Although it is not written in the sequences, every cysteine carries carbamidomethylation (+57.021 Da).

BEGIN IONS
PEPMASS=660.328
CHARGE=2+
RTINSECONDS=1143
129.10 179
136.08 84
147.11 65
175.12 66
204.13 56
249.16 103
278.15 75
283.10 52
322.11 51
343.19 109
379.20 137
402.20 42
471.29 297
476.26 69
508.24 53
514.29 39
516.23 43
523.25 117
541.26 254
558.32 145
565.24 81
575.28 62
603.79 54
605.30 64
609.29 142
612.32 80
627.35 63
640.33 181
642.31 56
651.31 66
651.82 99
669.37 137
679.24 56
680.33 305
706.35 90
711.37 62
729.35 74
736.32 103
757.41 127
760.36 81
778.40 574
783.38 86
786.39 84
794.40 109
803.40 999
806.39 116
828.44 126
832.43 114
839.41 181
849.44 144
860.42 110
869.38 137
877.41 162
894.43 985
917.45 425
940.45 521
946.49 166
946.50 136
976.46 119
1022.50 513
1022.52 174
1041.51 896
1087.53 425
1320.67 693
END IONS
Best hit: [Gln->pyro-Glu]-QSVKDVATETMK, 0.99
Modifications: cyclisation to pyroglutamate on the N-terminus
Chemical formula: C55H94N14O21S
Backbone bonds with an ion: 8 of 11
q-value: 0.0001
Protein match: Elongation factor 3 (CHLRE_04g222700v5, A8ISZ1)
Residues: 196-207
Organism: Chlamydomonas reinhardtii
Precursor neutral mass: 1318.641 Da
Residues whose order the peaks leave open: Q1-V3, T8-E9
Interpreted peaks:
  129.10 y1-H2O
  147.11 y1
  278.15 y2
  379.20 y3
  523.25 b5-H2O
  541.26 b5
  609.29 y5
  640.33 b6
  651.82 parent-NH3++
  680.33 y6
  711.37 b7
  794.40 b8-H2O
  894.43 y8
  1022.52 y9
Probable second peptide in the scan: AVSM[Oxidation]NPTEGLMR (2+), giving y1 175.12, y4 476.26, y6 706.35, y7 803.40, y8 917.45

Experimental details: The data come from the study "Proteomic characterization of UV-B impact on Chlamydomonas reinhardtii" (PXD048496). Sampled organism(s): Chlamydomonas reinhardtii. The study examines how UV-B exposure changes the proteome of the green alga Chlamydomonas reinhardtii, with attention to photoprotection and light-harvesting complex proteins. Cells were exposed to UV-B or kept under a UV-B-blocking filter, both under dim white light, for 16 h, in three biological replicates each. Recorded for this sample: material: cells, membrane-enriched pellet; treatment: UV-B; time: 16 h; medium: High Salt Medium. Digestion enzyme: trypsin. The spectra were recorded on Q Exactive HF.